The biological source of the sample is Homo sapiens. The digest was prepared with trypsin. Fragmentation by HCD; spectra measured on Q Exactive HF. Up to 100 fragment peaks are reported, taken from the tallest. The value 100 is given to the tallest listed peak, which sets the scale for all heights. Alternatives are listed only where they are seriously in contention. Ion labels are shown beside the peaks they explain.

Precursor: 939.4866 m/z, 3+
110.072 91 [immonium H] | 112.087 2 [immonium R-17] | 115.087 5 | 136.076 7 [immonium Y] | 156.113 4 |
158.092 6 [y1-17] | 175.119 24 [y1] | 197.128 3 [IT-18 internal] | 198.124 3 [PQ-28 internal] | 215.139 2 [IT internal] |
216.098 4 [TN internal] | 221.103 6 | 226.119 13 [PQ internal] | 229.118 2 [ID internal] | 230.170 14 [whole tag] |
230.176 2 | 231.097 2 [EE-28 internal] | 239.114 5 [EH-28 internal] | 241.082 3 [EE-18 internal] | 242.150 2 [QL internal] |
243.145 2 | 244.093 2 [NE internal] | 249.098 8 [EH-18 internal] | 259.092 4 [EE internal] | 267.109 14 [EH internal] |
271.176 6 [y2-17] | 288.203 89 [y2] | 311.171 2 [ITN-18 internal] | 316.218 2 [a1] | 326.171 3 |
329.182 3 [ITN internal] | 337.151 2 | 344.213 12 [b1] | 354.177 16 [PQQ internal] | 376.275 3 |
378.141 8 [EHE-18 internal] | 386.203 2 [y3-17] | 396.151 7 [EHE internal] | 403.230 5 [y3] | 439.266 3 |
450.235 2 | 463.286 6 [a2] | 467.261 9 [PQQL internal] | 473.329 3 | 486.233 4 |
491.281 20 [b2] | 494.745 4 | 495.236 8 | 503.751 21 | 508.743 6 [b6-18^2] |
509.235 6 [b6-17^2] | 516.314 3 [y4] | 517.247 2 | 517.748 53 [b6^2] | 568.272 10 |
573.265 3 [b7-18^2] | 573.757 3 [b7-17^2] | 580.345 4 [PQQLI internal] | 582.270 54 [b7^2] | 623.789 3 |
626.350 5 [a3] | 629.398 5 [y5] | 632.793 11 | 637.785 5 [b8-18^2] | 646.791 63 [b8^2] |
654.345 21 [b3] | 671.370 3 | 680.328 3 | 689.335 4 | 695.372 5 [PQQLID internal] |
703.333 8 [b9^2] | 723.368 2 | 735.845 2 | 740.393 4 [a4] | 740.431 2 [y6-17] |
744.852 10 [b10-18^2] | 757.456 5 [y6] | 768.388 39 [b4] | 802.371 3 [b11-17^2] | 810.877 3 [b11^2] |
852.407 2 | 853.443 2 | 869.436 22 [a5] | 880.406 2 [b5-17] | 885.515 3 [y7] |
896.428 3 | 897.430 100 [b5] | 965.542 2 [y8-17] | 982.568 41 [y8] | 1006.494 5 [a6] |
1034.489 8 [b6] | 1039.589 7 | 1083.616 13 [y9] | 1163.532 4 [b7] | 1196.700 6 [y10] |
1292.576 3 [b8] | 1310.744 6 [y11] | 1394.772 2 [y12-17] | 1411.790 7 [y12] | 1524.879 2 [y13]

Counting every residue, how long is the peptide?
Residue count: 21.

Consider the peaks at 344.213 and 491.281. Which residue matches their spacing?
Taking the difference yields 147.068, in agreement with phenylalanine (F), residue mass 147.068.

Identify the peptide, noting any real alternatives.
(tmt)-NFYNEHEEITNLTPQQLIDLR (secure, 99%)

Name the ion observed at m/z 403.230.
The ion y3 gives the peak at m/z 403.230; it corresponds to the last 3 residues (DLR), charge 1+.

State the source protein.
ATP-dependent RNA helicase DDX42 (DDX42, Q86XP3), residues 216 to 236.